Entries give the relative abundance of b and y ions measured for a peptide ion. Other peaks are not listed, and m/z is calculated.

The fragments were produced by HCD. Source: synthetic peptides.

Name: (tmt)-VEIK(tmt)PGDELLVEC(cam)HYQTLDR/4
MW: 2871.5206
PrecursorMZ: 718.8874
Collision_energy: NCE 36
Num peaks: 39
175.119 36 y1
290.146 4 y2
329.239 6 b1
403.230 5 y3
458.281 9 b2
464.815 39 b4^2
466.733 19 y7^2
504.278 18 y4
541.852 2 b6^2
546.748 16 y8^2
571.365 5 b3
599.366 43 b7^2
611.269 5 y9^2
632.336 37 y5
660.804 6 y10^2
663.887 83 b8^2
693.383 7 b14^3
717.346 3 y11^2
720.429 100 b9^2
747.738 4 b15^3
773.888 1 y12^2
776.971 99 b10^2
790.424 7 b16^3
795.400 69 y6
824.107 1 b17^3
826.505 40 b11^2
838.409 2 y13^2
848.770 1 y19^3
891.027 46 b12^2
928.623 5 b4
932.458 29 y7
971.042 21 b13^2
972.960 2 y16^2
1039.571 2 b14^2
1092.489 23 y8
1221.532 30 y9
1320.600 15 y10
1433.684 4 y11
1439.851 1 b9

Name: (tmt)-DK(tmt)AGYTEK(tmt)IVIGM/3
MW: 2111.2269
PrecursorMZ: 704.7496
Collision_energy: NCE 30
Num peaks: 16
150.058 33 y1
207.080 50 y2
320.164 33 y3
345.197 83 b1
351.731 50 b2^2
387.250 50 b3^2
415.760 50 b4^2
497.292 83 b5^2
547.816 50 b6^2
612.337 83 b7^2
790.966 67 b8^2
847.508 100 b9^2
884.526 50 y12^2
889.574 17 y6
897.042 100 b10^2
953.584 17 b11^2

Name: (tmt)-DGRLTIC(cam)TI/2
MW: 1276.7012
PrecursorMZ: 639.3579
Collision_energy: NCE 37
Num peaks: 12
132.102 22 y1
233.150 51 y2
345.197 61 b1
386.729 49 b5^2
393.180 36 y3
443.271 30 b6^2
523.287 75 b7^2
558.320 9 b3
573.811 55 b8^2
772.451 13 b5
885.536 10 b6
933.519 100 y8

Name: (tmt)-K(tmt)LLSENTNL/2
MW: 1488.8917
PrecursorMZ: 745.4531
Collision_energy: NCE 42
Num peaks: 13
132.102 3 y1
246.145 8 y2
450.818 43 b4^2
515.339 77 b5^2
572.361 100 b6^2
587.428 45 b1
622.884 18 b7^2
679.906 15 b8^2
700.512 24 b2
813.596 20 b3
900.628 12 b4
1029.671 13 b5
1143.714 15 b6

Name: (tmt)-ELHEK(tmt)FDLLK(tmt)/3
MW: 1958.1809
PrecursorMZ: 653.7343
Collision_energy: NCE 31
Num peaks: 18
359.213 17 b1
376.276 19 y1
472.297 11 b2
489.360 12 y2
548.332 15 b5^2
602.444 49 y3
609.356 9 b3
611.402 21 y6^2
675.924 15 y7^2
679.379 100 b7^2
717.471 11 y4
735.922 17 b8^2
738.398 17 b4
744.453 20 y8^2
792.464 16 b9^2
800.995 23 y9^2
864.539 10 y5
1357.752 2 b7

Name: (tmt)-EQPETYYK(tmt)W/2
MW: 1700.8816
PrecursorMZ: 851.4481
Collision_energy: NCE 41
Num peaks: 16
205.097 1 y1
359.213 100 b1
487.271 69 b2
562.355 28 y2
584.324 6 b3
713.367 22 b4
725.418 17 y3
749.403 1 b8^2
814.414 18 b5
888.482 9 y4
977.478 10 b6
989.529 6 y5
1118.572 2 y6
1140.541 6 b7
1215.625 8 y7
1343.683 2 y8

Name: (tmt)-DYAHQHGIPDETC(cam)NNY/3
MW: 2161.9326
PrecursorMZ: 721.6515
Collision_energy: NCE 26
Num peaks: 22
182.081 5 y1
296.124 11 y2
345.197 2 b1
358.682 2 b4^2
410.167 5 y3
422.711 3 b5^2
491.241 9 b6^2
519.751 29 b7^2
570.198 2 y4
576.293 100 b8^2
624.820 3 b9^2
671.245 1 y5
682.333 17 b10^2
746.855 25 b11^2
797.378 17 b12^2
844.415 3 b5
877.394 9 b13^2
934.415 14 b14^2
981.474 1 b6
991.437 5 b15^2
1012.368 4 y8
1151.579 5 b8

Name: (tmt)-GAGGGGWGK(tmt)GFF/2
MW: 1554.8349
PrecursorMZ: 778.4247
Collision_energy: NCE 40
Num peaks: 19
287.192 100 b1
358.229 58 b2
415.250 26 b3
472.272 30 b4
529.293 39 b5
586.315 73 b6
593.840 60 b9^2
622.351 43 b10^2
695.885 17 b11^2
727.434 35 y4
772.394 54 b7
784.456 83 y5
829.415 62 b8
970.535 24 y6
1027.556 15 y7
1084.578 20 y8
1141.599 14 y9
1198.621 30 y10
1269.658 19 y11

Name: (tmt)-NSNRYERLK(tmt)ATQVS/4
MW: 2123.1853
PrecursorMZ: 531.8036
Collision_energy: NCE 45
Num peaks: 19
106.050 58 y1
205.118 24 y2
344.213 63 b1
351.198 66 b4^2
383.870 31 b7^3
431.245 58 b2
432.730 15 b5^2
497.251 53 b6^2
545.288 51 b3
564.330 31 b10^3
565.323 12 y12^3
566.356 14 y8^2
575.302 12 b7^2
594.334 14 y13^3
598.013 100 b11^3
630.877 15 y9^2
631.844 31 b8^2
640.699 46 b12^3
712.409 32 y10^2

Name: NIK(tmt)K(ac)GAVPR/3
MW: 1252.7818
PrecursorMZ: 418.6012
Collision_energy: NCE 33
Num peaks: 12
175.119 14 y1
228.134 8 b2
272.172 22 y2
293.200 7 b3^2
335.206 4 y6^2
371.240 9 y3
442.277 18 y4
499.299 68 y5
513.835 100 y7^2
585.392 15 b3
669.404 25 y6
755.498 4 b4

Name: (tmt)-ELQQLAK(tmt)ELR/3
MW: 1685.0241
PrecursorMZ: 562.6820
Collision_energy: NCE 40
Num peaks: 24
175.119 81 y1
288.203 100 y2
359.213 57 b1
387.755 3 y4^2
417.246 7 y3
423.274 4 y5^2
472.297 49 b2
479.816 5 y6^2
543.845 5 y7^2
600.355 53 b3
607.875 8 y8^2
635.400 21 b7^2
664.417 21 y9^2
699.922 34 b8^2
728.414 37 b4
756.464 19 b9^2
774.503 4 y4
841.498 14 b5
845.541 11 y5
912.535 14 b6
958.625 7 y6
1086.683 7 y7
1214.742 5 y8
1327.826 2 y9

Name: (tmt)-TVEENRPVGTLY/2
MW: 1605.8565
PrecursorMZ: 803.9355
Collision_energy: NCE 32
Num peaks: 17
182.081 33 y1
295.165 22 y2
331.218 100 b1
430.286 33 b2
479.761 44 b6^2
559.329 67 b3
606.333 11 b9^2
649.356 33 y6
656.857 56 b10^2
688.371 67 b4
713.399 78 b11^2
802.414 33 b5
919.500 89 y8
958.516 22 b6
1048.542 56 y9
1177.585 78 y10
1276.653 100 y11

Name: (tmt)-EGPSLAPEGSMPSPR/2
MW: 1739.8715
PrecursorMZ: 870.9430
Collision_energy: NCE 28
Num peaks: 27
175.119 12 y1
272.172 18 y2
359.213 89 b1
416.234 43 b2
456.257 33 y4
479.227 1 y9^2
513.287 5 b3
587.297 8 y5
600.319 32 b4
674.329 4 y6
713.403 63 b5
731.350 65 y7
784.440 100 b6
860.393 5 y8
881.493 2 b7
957.446 94 y9
1010.536 22 b8
1028.483 55 y10
1067.557 6 b9
1141.567 17 y11
1154.589 24 b10
1228.599 10 y12
1285.630 29 b11
1325.652 36 y13
1382.682 86 b12
1469.714 7 b13
1566.767 10 b14